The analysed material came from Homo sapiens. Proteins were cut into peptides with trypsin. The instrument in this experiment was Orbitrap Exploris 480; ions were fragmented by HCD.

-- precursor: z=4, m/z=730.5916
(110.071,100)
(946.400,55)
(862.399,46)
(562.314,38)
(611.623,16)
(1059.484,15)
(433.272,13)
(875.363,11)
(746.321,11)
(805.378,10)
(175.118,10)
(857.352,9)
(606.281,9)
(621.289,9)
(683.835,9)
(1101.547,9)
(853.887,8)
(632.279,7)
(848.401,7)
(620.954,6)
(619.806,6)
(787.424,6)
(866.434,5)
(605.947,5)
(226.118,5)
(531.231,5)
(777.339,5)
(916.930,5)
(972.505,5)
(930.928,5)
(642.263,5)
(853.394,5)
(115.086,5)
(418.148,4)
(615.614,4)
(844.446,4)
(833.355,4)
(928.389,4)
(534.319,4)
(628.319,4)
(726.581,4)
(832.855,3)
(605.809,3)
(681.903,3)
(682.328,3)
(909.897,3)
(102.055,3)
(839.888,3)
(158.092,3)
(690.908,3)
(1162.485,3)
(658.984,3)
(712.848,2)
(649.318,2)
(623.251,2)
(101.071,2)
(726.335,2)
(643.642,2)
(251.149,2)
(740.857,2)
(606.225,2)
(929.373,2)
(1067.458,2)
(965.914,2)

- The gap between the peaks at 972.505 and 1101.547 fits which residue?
  Subtraction gives 129.042, which matches the residue mass of glutamate (E) (129.043).

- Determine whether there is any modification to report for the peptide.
  Yes; a TMTpro tag on the N-terminus and phosphorylation on Y21.

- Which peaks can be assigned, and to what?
  101.071 immonium Q
102.055 immonium E
110.071 immonium H
158.092 y1-NH3
175.118 y1
226.118 internal PQ
251.149 internal HL
418.148 y2
433.272 b1
531.231 y3
534.319 a2
562.314 b2
619.806 b8 2+
620.954 b14 3+
621.289 b14 3+ isotope
632.279 y4
682.328 b16 3+
683.835 b9 2+
726.335 p-NH3 4+
726.581 p-NH3 4+ isotope
740.857 b11 2+
746.321 y5
777.339 y13 2+
787.424 b4
805.378 b12 2+
832.855 y14-NH3 2+
833.355 y14-NH3 2+ isotope
844.446 b5
853.394 b13-H2O 2+
853.887 b13-NH3 2+
857.352 y6-H2O
862.399 b13 2+
875.363 y6
909.897 y15 2+
928.389 y7-H2O
929.373 y7-NH3
930.928 b14 2+
946.400 y7
965.914 y16-NH3 2+
972.505 b6
1059.484 y8
1101.547 b7

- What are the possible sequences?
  {"(tmtpro)-QEPQGQEHQGGENHLAENTLY(ph)R": "secure, 99%"}

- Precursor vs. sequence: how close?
  The theoretical m/z is 730.5890, which gives an error of +3.6 ppm.